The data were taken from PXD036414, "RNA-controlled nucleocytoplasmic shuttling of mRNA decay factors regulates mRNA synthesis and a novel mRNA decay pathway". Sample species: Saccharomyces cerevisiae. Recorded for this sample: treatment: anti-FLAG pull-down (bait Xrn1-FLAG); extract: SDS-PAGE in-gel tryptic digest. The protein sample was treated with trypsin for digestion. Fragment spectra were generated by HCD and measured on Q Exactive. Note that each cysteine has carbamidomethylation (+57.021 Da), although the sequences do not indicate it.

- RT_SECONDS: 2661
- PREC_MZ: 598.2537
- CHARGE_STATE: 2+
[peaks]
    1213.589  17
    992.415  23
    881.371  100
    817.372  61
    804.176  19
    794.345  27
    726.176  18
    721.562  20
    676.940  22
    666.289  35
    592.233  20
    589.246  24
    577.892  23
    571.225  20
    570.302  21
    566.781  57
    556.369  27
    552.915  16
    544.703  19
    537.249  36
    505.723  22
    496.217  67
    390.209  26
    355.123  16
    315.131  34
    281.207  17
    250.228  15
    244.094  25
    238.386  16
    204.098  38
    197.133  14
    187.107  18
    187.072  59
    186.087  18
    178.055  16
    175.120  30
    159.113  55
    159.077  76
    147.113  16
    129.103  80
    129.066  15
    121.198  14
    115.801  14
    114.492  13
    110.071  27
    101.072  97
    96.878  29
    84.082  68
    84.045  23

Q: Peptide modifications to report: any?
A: Yes. To report: oxidation on M7.

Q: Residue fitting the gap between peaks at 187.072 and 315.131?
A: Gap of 128.059 observed, consistent with residue mass 128.059 for glutamine (Q).

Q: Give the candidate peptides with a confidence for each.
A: {"DAQSQEM[Oxidation]SQR": "almost certain, 99%"}

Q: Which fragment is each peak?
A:
m/z 175.120: y(1)
m/z 390.209: y(3)
m/z 537.249: y(4)
m/z 666.289: y(5)
m/z 794.345: y(6)
m/z 881.371: y(7)
m/z 187.072: b(2)
m/z 315.131: b(3)
m/z 992.415: y(8)-NH3
m/z 496.217: y(8)-H2O++
m/z 159.077: a(2)
m/z 589.246: p-H2O++
m/z 84.045: Imm-E-H2O
m/z 101.072: Imm-Q

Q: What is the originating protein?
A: U3 small nucleolar RNA-associated protein 21 (UTP21, Q06078), residues 383 to 392.

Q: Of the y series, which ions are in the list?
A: y1, y3, y4, y5, y6 and y7.

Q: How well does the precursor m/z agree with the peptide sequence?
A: Referenced to the computed m/z of 598.2540, the error is -0.6 ppm.